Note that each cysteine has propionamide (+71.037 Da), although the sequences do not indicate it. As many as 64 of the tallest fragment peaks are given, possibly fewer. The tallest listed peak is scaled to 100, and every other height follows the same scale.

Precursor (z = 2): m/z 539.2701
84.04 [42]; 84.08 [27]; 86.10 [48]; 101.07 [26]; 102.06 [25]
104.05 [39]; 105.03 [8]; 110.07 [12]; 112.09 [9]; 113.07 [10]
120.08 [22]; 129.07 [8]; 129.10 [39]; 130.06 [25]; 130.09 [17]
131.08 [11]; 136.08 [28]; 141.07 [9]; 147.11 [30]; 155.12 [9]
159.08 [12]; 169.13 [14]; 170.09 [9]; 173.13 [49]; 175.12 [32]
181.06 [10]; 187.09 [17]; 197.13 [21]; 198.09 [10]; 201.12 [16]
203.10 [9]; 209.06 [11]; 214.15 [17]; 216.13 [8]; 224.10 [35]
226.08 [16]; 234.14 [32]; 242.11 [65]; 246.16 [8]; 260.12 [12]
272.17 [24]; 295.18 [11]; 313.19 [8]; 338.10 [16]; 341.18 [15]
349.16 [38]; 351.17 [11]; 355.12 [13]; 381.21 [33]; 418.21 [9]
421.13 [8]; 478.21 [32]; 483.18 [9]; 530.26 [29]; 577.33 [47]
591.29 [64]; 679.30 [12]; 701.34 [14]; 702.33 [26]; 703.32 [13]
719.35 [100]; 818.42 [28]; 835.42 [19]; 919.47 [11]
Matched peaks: {"E-H2O immonium": 84.04, "L/I immonium": 86.10, "Q immonium": 101.07, "E immonium": 102.06, "R-NH3 immonium": 112.09, "a2": 131.08, "b2-H2O": 141.07, "b2": 159.08, "y1": 175.12, "b3-H2O": 242.11, "b3": 260.12, "b4-H2O": 341.18, "y2": 349.16, "y5-H2O(2+)": 351.17, "y3": 478.21, "y4": 591.29, "y5-H2O": 701.34, "y5-NH3": 702.33, "y5": 719.35, "y6": 818.42, "y7": 919.47}
What it could be:
1. GTTVQLECR [almost certain, 99%]
Elemental formula: C43H76N14O16S
Calculated monoisotopic mass: 1076.5284 Da
Intensity explained: 44%
Bonds covered: 7 of 8
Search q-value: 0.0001
Precursor neutral mass: 1076.526 Da
Order not fixed by the main ion series: G1-T2

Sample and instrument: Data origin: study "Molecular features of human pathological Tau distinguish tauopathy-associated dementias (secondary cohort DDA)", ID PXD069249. Sample source (organism): Homo sapiens. Experimental condition: material: brain tissue, Brodmann area 39; extract: sarkosyl-insoluble fraction; clinical group: Pick's disease. Proteins were cut into peptides with trypsin. Measured on Q Exactive HF (HCD).